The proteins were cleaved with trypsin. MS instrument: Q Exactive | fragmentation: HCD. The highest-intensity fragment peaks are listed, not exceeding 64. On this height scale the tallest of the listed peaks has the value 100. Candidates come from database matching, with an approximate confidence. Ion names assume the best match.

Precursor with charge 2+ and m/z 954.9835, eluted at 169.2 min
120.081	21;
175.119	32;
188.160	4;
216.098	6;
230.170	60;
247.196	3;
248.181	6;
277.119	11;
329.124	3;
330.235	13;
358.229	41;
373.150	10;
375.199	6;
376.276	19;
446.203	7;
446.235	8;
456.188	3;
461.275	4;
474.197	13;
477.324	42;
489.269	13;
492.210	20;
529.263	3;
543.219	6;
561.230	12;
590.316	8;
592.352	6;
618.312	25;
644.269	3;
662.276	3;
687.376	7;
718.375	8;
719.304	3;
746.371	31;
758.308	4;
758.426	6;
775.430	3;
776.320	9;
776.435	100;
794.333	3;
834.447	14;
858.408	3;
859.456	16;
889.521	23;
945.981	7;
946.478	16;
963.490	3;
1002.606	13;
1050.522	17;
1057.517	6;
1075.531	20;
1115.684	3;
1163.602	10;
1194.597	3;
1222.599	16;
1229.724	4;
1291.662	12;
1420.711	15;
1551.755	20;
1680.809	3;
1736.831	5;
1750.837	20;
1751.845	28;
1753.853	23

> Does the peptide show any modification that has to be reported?
The answer is yes: a TMT 6/10/11-plex tag on the N-terminus and deamidation on Q7.

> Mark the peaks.
y1 at 175.119; y3 at 375.199; y4 at 446.235; y6 at 687.376; y7 at 834.447; y8 at 963.490; y9 at 1050.522; y10 at 1163.602; y11 at 1291.662; y12 at 1420.711; y13 at 1551.755; b1 at 358.229; b2 at 489.269; b3 at 618.312; b4 at 746.371; b5 at 859.456; b6 at 946.478; b7 at 1075.531; b8 at 1222.599; b7-H2O at 1057.517; a1 at 330.235; a2 at 461.275; a3 at 590.316; a4 at 718.375; a8 at 1194.597; prec-H2O 2+ at 945.981; internal-Q[Deamidated]F at 277.119; imm(F) at 120.081; tag ion at 230.170

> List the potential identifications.
[TMT6plex]-QMEQISQ[Deamidated]FLQAAER (99%)

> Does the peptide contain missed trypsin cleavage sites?
Missed sites: 0.

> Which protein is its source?
Transgelin-2 (TAGLN2, P37802), residues 89 to 102.

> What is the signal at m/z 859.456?
m/z 859.456 corresponds to b5, i.e. the first 5 residues (QMEQI), charge 1+.

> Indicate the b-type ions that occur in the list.
b1, b2, b3, b4, b5, b6, b7 and b8.